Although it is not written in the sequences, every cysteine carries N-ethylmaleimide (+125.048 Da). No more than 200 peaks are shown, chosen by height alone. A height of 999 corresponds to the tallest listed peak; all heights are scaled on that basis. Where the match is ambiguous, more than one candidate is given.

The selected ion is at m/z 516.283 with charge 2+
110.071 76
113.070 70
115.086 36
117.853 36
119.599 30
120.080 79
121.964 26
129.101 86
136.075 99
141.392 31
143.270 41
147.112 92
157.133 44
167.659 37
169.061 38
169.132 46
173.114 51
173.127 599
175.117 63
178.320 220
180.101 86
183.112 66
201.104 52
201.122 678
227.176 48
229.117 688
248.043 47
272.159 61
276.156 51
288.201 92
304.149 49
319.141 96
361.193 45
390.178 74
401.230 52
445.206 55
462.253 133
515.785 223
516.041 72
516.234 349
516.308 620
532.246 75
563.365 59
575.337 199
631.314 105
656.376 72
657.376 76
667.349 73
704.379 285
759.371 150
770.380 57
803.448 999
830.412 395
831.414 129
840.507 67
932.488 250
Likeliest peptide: VEVEISVEK, almost certain, 99%
Mods: none
Theoretical neutral mass: 1030.5546 Da
Matched intensity: 41%
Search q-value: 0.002
Marked peaks: y1-H2O (129.101); y1 (147.112); a2 (201.122); b2 (229.117); y2 (276.156); y4 (462.253); y5 (575.337); y6 (704.379); y7 (803.448); y8 (932.488)

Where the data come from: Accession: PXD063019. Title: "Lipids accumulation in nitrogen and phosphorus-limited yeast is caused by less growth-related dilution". Species listed for the study: Yarrowia lipolytica and Rhodotorula toruloides. Sample details: strain: IFO0880; material: cells; method: label-free data-dependent acquisition, Orbitrap Fusion Lumos. The digestion used trypsin. The peptide ions were fragmented by HCD.